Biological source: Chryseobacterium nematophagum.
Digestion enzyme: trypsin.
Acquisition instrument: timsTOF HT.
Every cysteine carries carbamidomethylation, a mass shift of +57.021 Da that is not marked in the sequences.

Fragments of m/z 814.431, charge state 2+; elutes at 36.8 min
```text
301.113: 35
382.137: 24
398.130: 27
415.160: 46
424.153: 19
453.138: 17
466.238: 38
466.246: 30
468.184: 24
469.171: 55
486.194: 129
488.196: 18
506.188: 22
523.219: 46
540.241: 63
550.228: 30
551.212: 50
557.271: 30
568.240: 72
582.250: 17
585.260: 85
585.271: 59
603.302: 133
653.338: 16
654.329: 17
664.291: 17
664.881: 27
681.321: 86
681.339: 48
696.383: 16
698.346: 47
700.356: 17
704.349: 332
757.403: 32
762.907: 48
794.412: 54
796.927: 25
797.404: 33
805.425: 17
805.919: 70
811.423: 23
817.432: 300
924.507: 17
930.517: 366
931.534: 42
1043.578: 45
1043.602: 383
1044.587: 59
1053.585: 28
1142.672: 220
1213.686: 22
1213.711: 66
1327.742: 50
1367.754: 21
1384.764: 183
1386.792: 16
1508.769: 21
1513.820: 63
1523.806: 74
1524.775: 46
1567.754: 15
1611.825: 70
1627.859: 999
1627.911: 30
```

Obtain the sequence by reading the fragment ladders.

The precursor ion (m/z 814.431, charge 2+) has a neutral mass of 1626.847 Da.

Stepping through the y ions from the C-terminus, beginning from water plus a proton (19.018):
y? 466.238: +447.220 = residues left unassigned
y? 603.302: +137.064 = H
y? 704.349: +101.047 = T
y? 817.432: +113.083 = L/I
y? 930.517: +113.085 = L/I
y? 1043.602: +113.085 = L/I
y? 1142.672: +99.070 = V
y? 1213.711: +71.039 = A
y? 1327.742: +114.031 = N
y? 1384.764: +57.022 = G
y? 1513.820: +129.056 = E
Last y -> MH+ (whole peptide): 114.03 = N

b ladder, read from the N-terminal end, beginning with a proton (1.007):
b? 301.113: +300.106 = perhaps H + Y, or N + W (order unknown)
b? 415.160: +114.047 = N
b? 486.194: +71.034 = A
b? 585.260: +99.066 = V
b? 698.346: +113.086 = L/I
b? 811.423: +113.077 = L/I
b? 924.507: +113.084 = L/I

These steps get as far as NEGNAVLLLTH[gap 447.220], leaving the gaps open. Read L as L or I.

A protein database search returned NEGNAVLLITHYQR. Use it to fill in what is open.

Gap 447.220 -> YQR (447.223)
The whole peptide comes to 1626.848 Da, against 1626.847 measured.

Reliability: 99%
Assignments: 301.113 [b3], 398.130 [b4-NH3], 415.160 [b4], 466.238 [y3], 468.184 [b5-H2O], 469.171 [b5-NH3], 486.194 [b5], 557.271 [a6], 568.240 [b6-NH3], 585.260 [b6], 603.302 [y4], 654.329 [b12-H2O(2+)], 681.321 [b7-NH3], 698.346 [b7], 704.349 [y5], 757.403 [y13(2+)], 794.412 [b8-NH3], 805.425 [parent-H2O(2+)], 805.919 [parent-NH3(2+)], 811.423 [b8], 817.432 [y6], 924.507 [b9], 930.517 [y7], 1043.602 [y8], 1142.672 [y9], 1213.711 [y10], 1327.742 [y11], 1367.754 [y12-NH3], 1384.764 [y12], 1513.820 [y13], 1627.859 [parent]